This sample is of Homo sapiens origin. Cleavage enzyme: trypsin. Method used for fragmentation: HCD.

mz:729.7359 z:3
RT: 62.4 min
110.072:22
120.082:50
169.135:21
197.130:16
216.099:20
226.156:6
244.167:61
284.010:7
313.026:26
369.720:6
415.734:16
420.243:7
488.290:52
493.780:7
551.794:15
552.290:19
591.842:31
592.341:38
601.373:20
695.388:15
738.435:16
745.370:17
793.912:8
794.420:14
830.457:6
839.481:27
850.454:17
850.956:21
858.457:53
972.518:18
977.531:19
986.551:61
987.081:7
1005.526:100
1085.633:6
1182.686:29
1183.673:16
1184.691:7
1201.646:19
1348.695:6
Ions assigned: 1005.526 (b8), 986.551 (y8), 244.167 (y2), 858.457 (b7), 488.290 (y4), 120.082 (imm. F), 592.341 (y10^2+i), 591.842 (y10^2), 1182.686 (y10), 839.481 (y7), 110.072 (imm. H), 850.956 (b14^2+i), 169.135 (int(PV-28)), 601.373 (y5), 216.099 (b2), 977.531 (a8), 1201.646 (b10), 972.518 (b16^2), 850.454 (b14^2), 745.370 (b6), 738.435 (y6), 197.130 (int(PV)), 551.794 (b9^2), 695.388 (int(PVFTHL)), 794.420 (b13^2+i), 793.912 (b13^2), 493.780 (y8^2), 420.243 (y7^2), 1085.633 (y9), 226.156 (y2-18), 369.720 (y6^2), 830.457 (a7)
Potential peptides:
1. SQMLRELFPVFTHLPFPK, high
Formula: C105H159N25O24S
Calculated monoisotopic mass: 2186.1711 Da
Protein: Bombesin receptor-activated protein C6orf89 (C6orf89, Q6UWU4)
Position in protein: 239-256
Precursor neutral mass: 2186.186 Da
Residues whose order the peaks leave open: S1-Q2, M3-E6, P15-F16, P17-K18